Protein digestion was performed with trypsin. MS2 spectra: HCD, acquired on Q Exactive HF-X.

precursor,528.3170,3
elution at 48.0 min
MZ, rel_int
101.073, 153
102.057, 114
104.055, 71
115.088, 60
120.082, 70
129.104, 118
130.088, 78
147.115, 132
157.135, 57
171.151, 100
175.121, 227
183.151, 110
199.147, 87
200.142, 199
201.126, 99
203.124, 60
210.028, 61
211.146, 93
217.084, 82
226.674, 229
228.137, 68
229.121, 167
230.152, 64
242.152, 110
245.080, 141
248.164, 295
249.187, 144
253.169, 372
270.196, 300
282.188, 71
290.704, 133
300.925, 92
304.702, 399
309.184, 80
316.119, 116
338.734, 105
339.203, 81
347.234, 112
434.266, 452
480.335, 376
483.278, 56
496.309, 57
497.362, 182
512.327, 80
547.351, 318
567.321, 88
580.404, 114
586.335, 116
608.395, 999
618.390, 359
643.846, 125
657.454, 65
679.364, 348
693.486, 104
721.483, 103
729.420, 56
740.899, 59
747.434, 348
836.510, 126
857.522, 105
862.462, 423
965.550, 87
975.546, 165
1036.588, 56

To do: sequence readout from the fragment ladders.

Since the precursor at m/z 528.3170 has charge 3+, its neutral mass is 1581.929 Da.

The y ladder begins at 19.018 (water plus a proton) and is read from the C-terminus:
y1 147.115: +128.097 = K
y2 248.164: +101.049 = T
y3 347.234: +99.070 = V
y4 434.266: +87.032 = S
y5 547.351: +113.085 = L/I
y6 618.390: +71.039 = A
y7 747.434: +129.044 = E
y8 862.462: +115.028 = D
y9 975.546: +113.084 = L/I
Going from the last y ion to the whole peptide (MH+): 607.39 = an unread stretch

We read the b series from the N-terminus, starting from a proton (1.007):
b2 270.196: +269.189 = maybe L/I + R; order not shown
b4 480.335: +210.139 = maybe L/I + P; order not shown
b5 608.395: +128.060 = Q
b6 721.483: +113.088 = L/I
b7 836.510: +115.027 = D
b8 965.550: +129.040 = E
b9 1036.588: +71.038 = A

Sequence with mass gaps: <gap 269.189><gap 210.139>QLDEALSVTK. Any L could be I.

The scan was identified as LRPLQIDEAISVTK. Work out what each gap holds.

269.189 Da is LR, whose residues add up to 269.185.
210.139 Da is PL, whose residues add up to 210.137.
Peptide mass: 1581.909 Da (calculated).

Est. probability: 0.99
Matched peaks:
m/z 101.07: imm Q
m/z 102.06: imm E
m/z 129.10: y1-H2O
m/z 130.09: y1-NH3
m/z 147.12: y1
m/z 175.12: b3-H2O²⁺
m/z 183.15: internal PL-CO
m/z 201.13: internal IS
m/z 211.15: internal PL
m/z 217.08: internal DE-CO
m/z 229.12: internal ID
m/z 230.15: y2-H2O
m/z 242.15: internal LQ
m/z 245.08: internal DE
m/z 248.16: y2
m/z 253.17: b2-NH3
m/z 270.20: b2
m/z 304.70: b5²⁺
m/z 316.12: internal DEA
m/z 347.23: y3
m/z 434.27: y4
m/z 480.34: b4
m/z 483.28: b8²⁺
m/z 547.35: y5
m/z 567.32: internal PLQID
m/z 580.40: a5
m/z 608.40: b5
m/z 618.39: y6
m/z 693.49: a6
m/z 721.48: b6
m/z 729.42: y7-H2O
m/z 747.43: y7
m/z 836.51: b7
m/z 862.46: y8
m/z 965.55: b8
m/z 975.55: y9
m/z 1036.59: b9